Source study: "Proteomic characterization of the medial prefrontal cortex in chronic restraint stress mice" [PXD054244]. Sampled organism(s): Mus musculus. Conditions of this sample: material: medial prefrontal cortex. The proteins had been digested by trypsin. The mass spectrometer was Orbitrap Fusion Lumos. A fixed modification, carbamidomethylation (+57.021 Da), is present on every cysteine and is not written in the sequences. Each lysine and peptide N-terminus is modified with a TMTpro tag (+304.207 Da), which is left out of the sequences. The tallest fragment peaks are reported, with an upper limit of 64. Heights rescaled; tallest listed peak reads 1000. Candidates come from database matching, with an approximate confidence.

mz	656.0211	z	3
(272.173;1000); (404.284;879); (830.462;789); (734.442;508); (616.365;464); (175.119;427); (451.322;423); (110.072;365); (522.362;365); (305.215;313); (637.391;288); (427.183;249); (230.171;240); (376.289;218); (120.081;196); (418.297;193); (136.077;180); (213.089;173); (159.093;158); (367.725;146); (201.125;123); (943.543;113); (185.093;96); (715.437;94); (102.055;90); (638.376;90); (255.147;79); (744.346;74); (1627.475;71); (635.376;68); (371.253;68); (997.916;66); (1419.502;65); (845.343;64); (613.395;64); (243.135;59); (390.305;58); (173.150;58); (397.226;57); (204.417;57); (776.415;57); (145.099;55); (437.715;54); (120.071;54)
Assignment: VPDVDLECPDAK (0.99)
PTMs: only the fixed ones
Elemental formula: C73[13C]14H142N16[15N]4O28S
Mass error: +2.1 ppm
Explained intensity: 57%
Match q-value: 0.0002
From protein: AHNAK nucleoprotein (Ahnak, E9Q616)
Species: Mus musculus
Precursor neutral mass: 1965.041 Da
Matched peaks: 404.284 b1+, 830.462 b5+, 734.442 y4+, 616.365 b3+, 451.322 y1+, 522.362 y2+, 305.215 cleaved tag, 637.391 y3+, 427.183 PDVD internal, 376.289 a1+, 213.089 PD internal, 367.725 y4++, 943.543 b6+, 185.093 PD-CO internal, 715.437 b4+, 102.055 Imm-E, 243.135 LE internal